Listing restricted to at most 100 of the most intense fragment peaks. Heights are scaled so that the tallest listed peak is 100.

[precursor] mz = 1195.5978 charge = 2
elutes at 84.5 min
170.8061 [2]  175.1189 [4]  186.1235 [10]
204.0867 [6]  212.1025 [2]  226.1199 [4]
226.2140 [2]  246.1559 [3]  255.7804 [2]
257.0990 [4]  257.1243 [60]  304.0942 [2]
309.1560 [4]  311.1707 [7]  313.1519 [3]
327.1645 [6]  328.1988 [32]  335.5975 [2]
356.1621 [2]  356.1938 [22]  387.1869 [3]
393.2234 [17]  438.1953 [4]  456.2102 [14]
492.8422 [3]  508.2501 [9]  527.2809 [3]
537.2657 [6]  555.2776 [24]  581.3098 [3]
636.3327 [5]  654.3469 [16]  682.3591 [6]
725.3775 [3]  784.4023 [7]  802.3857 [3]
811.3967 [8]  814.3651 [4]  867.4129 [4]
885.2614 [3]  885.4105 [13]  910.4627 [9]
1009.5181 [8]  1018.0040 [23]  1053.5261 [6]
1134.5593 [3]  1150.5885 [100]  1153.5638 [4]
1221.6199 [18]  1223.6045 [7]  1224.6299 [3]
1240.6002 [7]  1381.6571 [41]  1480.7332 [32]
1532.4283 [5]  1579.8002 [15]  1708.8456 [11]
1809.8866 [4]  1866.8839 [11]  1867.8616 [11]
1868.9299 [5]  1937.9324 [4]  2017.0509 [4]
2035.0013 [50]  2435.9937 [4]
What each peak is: 175.1189 is y1 +R | 246.1559 is y2 +A | 393.2234 is y3 +F | 508.2501 is y4 +D | 784.4023 is y6 +YI | 1053.5261 is y9 +PTA | 1150.5885 is y10 +P | 1221.6199 is y11 +A | 1381.6571 is y12 +C[Carbamidomethyl] | 1480.7332 is y13 +V | 1579.8002 is y14 +V | 1708.8456 is y15 +E | 1809.8866 is y16 +T | 1866.8839 is y17 +G | 1937.9324 is y18 +A | 2035.0013 is y19 +P | 1018.0040 is y19^2+ | 257.1243 is b3 +AAN | 356.1938 is b4 +V | 581.3098 is b7 +PAG | 682.3591 is b8 +T | 811.3967 is b9 +E | 910.4627 is b10 +V | 1009.5181 is b11 +V | 1240.6002 is b13 +C[Carbamidomethyl]A | 328.1988 is a4 | 226.1199 is internal-PAG | 311.1707 is internal-NVP | 327.1645 is internal-PAGT | 387.1869 is internal-GTEV | 456.2102 is internal-PAGTE | 555.2776 is internal-PAGTEV
Plausible peptides:
* AANVPAGTEVVC[Carbamidomethyl]APPTAYIDFAR (confident, 99%)
PTMs: carbamidomethylation on C12 | Elemental formula: C106H164N28O33S | Monoisotopic mass: 2389.1736 Da | Mass error: +3.1 ppm | Share of listed intensity explained: 79% | Bond coverage: 17 of 22 | Protein: Triosephosphate isomerase (Tpi1, P17751) | Protein's organism: Mus musculus | Residues the ladder does not order: A1-N3, P15-A17, Y18-I19

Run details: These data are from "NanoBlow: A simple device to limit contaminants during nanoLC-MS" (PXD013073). organism=Mus musculus. Recorded for this sample: material: brain tryptic digest; dose: 100 ng peptide injected. Proteins were cut into peptides with trypsin. Instrument = Q Exactive; fragmentation = HCD.